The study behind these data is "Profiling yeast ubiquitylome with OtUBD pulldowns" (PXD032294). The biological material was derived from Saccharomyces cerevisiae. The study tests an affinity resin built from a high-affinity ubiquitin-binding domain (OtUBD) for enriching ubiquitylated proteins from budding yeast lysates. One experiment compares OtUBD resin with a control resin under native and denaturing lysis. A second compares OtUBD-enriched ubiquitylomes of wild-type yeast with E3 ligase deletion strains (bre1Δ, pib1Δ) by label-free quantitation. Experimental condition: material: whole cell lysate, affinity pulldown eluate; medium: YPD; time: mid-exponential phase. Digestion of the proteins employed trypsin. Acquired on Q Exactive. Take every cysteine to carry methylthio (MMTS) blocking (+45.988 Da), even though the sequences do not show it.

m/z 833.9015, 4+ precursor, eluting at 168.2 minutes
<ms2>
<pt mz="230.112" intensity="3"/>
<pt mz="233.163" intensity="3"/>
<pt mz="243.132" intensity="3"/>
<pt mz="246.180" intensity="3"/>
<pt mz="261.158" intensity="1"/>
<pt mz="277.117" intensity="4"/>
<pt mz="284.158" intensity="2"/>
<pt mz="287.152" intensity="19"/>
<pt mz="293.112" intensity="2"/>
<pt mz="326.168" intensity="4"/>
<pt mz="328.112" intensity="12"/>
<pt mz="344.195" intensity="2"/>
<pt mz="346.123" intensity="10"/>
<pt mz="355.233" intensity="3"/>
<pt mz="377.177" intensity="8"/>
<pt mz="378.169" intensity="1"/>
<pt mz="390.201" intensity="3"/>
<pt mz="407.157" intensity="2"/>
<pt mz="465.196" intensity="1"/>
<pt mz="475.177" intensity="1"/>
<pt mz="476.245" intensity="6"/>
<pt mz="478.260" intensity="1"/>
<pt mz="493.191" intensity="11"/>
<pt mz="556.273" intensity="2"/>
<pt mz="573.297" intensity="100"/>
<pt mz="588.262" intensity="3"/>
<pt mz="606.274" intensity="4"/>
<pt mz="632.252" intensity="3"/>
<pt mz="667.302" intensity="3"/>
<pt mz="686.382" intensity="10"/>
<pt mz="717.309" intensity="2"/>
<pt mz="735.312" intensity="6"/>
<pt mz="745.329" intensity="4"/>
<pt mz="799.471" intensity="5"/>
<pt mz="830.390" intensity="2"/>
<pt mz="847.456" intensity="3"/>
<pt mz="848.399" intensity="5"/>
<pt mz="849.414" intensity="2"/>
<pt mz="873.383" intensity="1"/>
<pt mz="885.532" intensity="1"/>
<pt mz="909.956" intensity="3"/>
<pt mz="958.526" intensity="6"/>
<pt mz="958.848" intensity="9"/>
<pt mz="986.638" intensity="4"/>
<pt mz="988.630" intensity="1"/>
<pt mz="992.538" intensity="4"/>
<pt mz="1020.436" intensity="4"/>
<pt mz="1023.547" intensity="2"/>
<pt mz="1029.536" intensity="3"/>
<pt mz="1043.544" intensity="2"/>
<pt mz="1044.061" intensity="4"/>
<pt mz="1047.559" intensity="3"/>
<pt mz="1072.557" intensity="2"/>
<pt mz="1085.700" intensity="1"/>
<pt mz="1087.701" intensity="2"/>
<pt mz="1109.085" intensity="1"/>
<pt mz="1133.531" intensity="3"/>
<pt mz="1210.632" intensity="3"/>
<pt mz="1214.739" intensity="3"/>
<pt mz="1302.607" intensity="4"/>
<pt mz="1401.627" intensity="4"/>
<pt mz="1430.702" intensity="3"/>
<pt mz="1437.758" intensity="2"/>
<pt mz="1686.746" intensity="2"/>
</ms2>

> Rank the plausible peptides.
DTEFIELYENFLSTTVKDDGSELLPVSDR
Probability: 90%

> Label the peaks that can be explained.
y5 at 573.297; y5²⁺ at 287.152; b3-H2O at 328.112; b4 at 493.191; b3 at 346.123; y6 at 686.382; y3 at 377.177; y4 at 476.245; b6 at 735.312; b7 at 848.399; y7 at 799.471; b5 at 606.274; b11 at 1401.627; EF internal at 277.117; y12 at 1302.607; IE internal at 243.132; y4-NH3²⁺ at 230.112; b5-H2O at 588.262; y13 at 1430.702; y17²⁺ at 909.956; FI-CO internal at 233.163; EFI internal at 390.201; b7-H2O at 830.390; y5-NH3 at 556.273; b6-H2O at 717.309; YE internal at 293.112; PVS internal at 284.158; y10 at 1072.557; YEN internal at 407.157; b4-H2O at 475.177; FI internal at 261.158; a4 at 465.196

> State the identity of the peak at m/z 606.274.
Peak m/z 606.274 -> b5: the first 5 residues (DTEFI), charge 1+.

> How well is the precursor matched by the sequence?
Using the theoretical m/z of 833.9069, one obtains an error of -6.4 ppm.

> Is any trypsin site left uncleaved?
Uncut after K17; total 1.

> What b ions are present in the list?
b3, b4, b5, b6, b7 and b11.